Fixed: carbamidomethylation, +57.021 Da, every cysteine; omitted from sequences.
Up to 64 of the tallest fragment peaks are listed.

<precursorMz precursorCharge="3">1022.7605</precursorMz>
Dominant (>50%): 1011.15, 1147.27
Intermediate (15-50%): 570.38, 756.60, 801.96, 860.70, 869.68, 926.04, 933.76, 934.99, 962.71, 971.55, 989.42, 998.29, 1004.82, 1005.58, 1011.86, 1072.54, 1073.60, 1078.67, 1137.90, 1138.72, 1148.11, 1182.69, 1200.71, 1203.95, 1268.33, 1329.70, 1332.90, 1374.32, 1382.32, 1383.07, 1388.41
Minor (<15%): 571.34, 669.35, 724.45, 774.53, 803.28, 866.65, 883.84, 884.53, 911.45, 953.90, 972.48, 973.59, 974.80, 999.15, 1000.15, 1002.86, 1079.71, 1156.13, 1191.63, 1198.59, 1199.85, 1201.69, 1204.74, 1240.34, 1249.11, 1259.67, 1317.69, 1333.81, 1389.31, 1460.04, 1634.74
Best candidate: CNQEEIHSAEHETGDEGATSQSVHEER, firm, 99%
Molecular formula: C120H184N40O53S | Calculated monoisotopic mass: 3065.2653 Da | Precursor error: -1.8 ppm | Matched intensity: 52% | Cleavages seen: 18 of 26 | From protein: Uncharacterized protein (Tb10.6k15.1050, Q38A40) | Organism: Trypanosoma brucei | Observed mass: 3065.260 Da
Assignments:
- y4+, 570.38
- y4+ isotope, 571.34
- y5+, 669.35
- b13-H2O++ or b6+, 774.53
- y15++, 801.96
- y16++, 866.65
- b15++, 869.68
- y7+, 884.53
- b7+, 911.45
- y17++, 934.99
- b17++, 962.71
- y8+, 971.55
- y8+ isotope, 972.48
- y9+, 1072.54
- y9+ isotope, 1073.60
- y20++, 1078.67
- y21++, 1147.27
- b21++, 1156.13
- b10+, 1198.59
- b22++, 1199.85
- y11+, 1200.71
- y11+ isotope, 1201.69
- y22++, 1203.95
- b23++, 1249.11
- y23++, 1268.33
- b24++ or b11-H2O+, 1317.69
- y12+, 1329.70
- y24++, 1332.90
- b25++, 1382.32

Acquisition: Sample from Trypanosoma brucei brucei TREU927. Sample conditions: strain: TREU927; material: affinity-purified mitoribosomal small subunit assembly intermediate. The proteins had been digested by trypsin. Instrument | LTQ Orbitrap Elite. Fragment m/z values are accurate only to about 0.5.